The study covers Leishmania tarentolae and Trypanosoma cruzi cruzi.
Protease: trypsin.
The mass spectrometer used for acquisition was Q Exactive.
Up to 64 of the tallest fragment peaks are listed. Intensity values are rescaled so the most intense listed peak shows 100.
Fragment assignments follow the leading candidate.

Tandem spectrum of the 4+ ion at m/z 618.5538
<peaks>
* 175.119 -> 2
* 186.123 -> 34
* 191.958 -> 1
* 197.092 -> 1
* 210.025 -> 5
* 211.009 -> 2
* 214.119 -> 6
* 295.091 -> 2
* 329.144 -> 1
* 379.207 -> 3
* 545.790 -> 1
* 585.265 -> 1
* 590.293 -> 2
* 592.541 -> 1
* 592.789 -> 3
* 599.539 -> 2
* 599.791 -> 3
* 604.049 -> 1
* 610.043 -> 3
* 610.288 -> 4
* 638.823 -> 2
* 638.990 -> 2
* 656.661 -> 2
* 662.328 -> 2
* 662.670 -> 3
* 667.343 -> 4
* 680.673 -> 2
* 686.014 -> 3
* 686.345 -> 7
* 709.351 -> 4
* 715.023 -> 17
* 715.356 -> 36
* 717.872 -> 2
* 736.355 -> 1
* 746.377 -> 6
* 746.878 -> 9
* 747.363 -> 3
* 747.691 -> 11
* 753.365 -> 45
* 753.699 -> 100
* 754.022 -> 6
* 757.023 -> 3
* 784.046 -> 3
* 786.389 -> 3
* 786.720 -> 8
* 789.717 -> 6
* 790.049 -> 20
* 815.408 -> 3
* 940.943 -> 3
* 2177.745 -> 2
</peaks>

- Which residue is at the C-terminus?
  Arginine, R.

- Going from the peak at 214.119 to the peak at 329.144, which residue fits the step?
  Subtraction gives 115.025, which matches the residue mass of aspartate (D) (115.027).

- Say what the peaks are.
  y1 = 175.119; y3 = 379.207; y9^2+ = 545.790; y10^2+ = 638.823; y11^2+ = 667.343; y12^2+ = 717.872; y13^2+ = 746.377; y17^3+ = 662.328; y18^3+ = 686.014; y19^3+ = 715.023; y20^3+ = 753.365; y21^3+ = 786.389; b2 = 214.119; b3 = 329.144; b20^3+ = 747.363; y12-17^2+ = 709.351; b2-17 = 197.092; a2 = 186.123; y19^3+ isotope = 715.356; y13^2+ isotope = 746.878; y20^3+ isotope = 753.699; y21^3+ isotope = 786.720

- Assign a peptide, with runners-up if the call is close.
  1) NVDSAAREHGTGWAQLRNEFGR: very high, 99%

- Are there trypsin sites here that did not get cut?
  2, after R7 and R17.

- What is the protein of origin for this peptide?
  Uncharacterized protein (C3747_76g227, A0A2V2WP85, Trypanosoma cruzi), residues 65 to 86 (shared; other genes: 1).

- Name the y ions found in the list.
  y1, y3, y9, y10, y11, y12, y13, y17, y18, y19, y20 and y21.

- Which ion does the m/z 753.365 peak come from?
  The annotation at m/z 753.365 is y20^3+, which stands for the last 20 residues (DSAAREHGTGWAQLRNEFGR), charge 3+.